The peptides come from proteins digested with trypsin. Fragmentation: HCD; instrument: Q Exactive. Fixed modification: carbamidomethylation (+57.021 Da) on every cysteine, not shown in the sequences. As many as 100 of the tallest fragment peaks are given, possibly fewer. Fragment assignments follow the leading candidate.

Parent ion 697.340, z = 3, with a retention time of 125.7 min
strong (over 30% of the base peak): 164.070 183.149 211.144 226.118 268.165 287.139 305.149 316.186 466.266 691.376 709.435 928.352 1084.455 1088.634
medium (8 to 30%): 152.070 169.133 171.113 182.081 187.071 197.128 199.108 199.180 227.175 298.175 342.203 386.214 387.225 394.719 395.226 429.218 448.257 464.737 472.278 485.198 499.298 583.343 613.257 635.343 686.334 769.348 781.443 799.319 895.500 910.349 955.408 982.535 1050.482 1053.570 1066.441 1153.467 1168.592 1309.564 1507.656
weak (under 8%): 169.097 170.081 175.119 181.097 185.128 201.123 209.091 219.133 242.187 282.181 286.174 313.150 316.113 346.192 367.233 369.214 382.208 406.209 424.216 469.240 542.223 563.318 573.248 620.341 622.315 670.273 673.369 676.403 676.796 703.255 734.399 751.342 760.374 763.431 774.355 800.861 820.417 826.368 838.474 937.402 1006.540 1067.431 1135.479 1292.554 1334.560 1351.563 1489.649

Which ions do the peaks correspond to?
- y2 +LS, 219.133
- y3 +P, 316.186
- y4 +A, 387.225
- y6 +PV, 583.343
- y8 +PT, 781.443
- b4, 382.208
- b5 +S, 469.240
- b9, 769.348
- b10 +G, 826.368
- b11 +E, 955.408
- b12 +E, 1084.455
- b14 +PQ, 1309.564
- b16 +PT, 1507.656
- y2-H2O, 201.123
- y3-H2O, 298.175
- y4-H2O, 369.214
- y8-H2O, 763.431
- b9-H2O, 751.342
- b11-H2O, 937.402
- b12-H2O, 1066.441
- b12-NH3, 1067.431
- b16-H2O, 1489.649

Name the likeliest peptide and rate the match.
GVPQSGDGAGEEPQPTPVAPLS
ID confidence: 99%
Other contenders: none found
Looks chimeric with: ILDASGEPILPNR (2+), giving y1 175.119, b2 227.175, b3 342.203, y3 386.214, y4 499.298, b7 686.334, y6 709.435, y7 838.474, y8 895.500, y9 982.535, y10 1053.570, y11 1168.592